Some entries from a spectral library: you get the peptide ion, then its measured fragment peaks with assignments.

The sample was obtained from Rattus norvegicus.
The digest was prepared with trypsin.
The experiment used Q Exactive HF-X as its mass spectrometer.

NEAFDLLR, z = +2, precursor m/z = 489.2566
    200.140:3
    203.170:5
    211.070:4
    216.080:4
    216.100:49 = a2
    217.150:14
    226.080:22 = b2-H2O
    227.070:9 = b2-NH3
    229.120:5
    244.090:48 = b2
    244.160:5
    251.110:6
    252.100:4
    256.090:8
    263.100:3 = internal-FD
    271.170:12 = y2-NH3
    280.090:5
    281.080:14
    288.200:15 = y2
    298.100:9 = b3-NH3
    315.130:14 = b3
    330.140:5
    332.190:4 = y5++
    334.140:12 = internal-AFD
    358.140:15
    372.710:4
    376.190:6
    400.980:4
    401.230:5
    401.290:72 = y3
    418.990:12
    437.230:7
    472.220:4
    498.290:4 = y4-H2O
    516.310:44 = y4
    628.370:8
    646.360:4 = y5-NH3
    663.380:72 = y5
    734.280:7
    734.420:100 = y6
    775.440:5
    811.680:3
    863.450:8 = y7
    873.450:23
    874.510:14
Assignment confidence: very strong, 99%

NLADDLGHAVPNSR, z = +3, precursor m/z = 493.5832
    200.120:5
    200.140:84 = a2
    201.120:13
    201.140:5
    209.100:9
    211.110:3 = b2-NH3
    212.100:5
    219.250:3
    228.130:17 = b2
    229.120:4 = internal-DL
    231.060:3 = internal-DD
    237.130:5 = y4++
    240.130:7
    244.130:8
    249.120:5
    251.150:4
    260.200:4
    262.150:3 = y2
    265.120:6
    266.120:8
    292.130:3
    299.130:4
    299.170:3 = b3
    302.180:6
    308.170:8 = internal-LGH
    312.180:7
    337.200:3
    365.190:3 = internal-GHAV
    376.190:4 = y3
    387.670:4
    390.710:25 = y7++
    401.670:7
    402.180:4
    409.160:3
    413.210:3
    419.220:13 = y8++
    437.200:5
    456.220:13 = y4-NH3
    473.250:100 = y4
    474.040:3
    475.760:13 = y9++
    476.270:4
    510.240:3
    533.270:6 = y10++
    555.290:3 = y5-NH3
    572.320:40 = y5
    581.270:13
    590.790:11 = y11++
    591.280:10
    602.680:4
    609.260:12
    617.780:4
    626.310:24 = y12++
    643.350:70 = y6
    652.310:7
    662.300:4
    663.700:3
    680.300:16
    779.360:8
    780.410:19 = y7
    815.190:3
    817.410:3
    837.430:29 = y8
    1377.930:4
Assignment confidence: very strong, 99%

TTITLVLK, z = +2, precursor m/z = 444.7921
    200.140:4
    201.120:1
    203.100:21 = b2
    213.160:5
    215.140:24
    216.140:2
    218.150:25
    219.150:1
    223.060:3
    225.040:7
    226.150:6
    227.180:8
    242.190:3
    243.130:1
    248.160:1
    254.150:1
    260.200:26 = y2
    261.200:3
    269.190:2
    286.140:1
    296.200:2 = internal-TLV-H2O
    298.180:7 = b3-H2O
    298.210:2
    310.210:22
    310.250:2
    311.220:4
    314.210:21 = internal-TLV
    316.190:3 = b3
    324.990:4
    326.240:1
    328.220:9
    329.230:2
    331.230:9
    341.020:15
    343.000:6
    359.030:100
    359.260:15 = y3
    360.270:2
    385.260:1 = y7-H2O++
    399.230:2 = b4-H2O
    399.300:9
    409.280:4
    411.260:5
    413.770:7
    418.680:1
    427.290:17 = internal-ITLV
    428.300:3
    429.090:5
    429.270:2 = internal-TITL
    468.280:2
    472.350:12 = y4
    494.300:1
    510.330:2
    522.370:1
    539.360:1
    540.370:1
    546.350:2
    567.350:2
    573.300:2
    573.400:37 = y5
    584.520:1
    645.410:3
    686.480:34 = y6
    787.530:7 = y7
Assignment confidence: very strong, 99%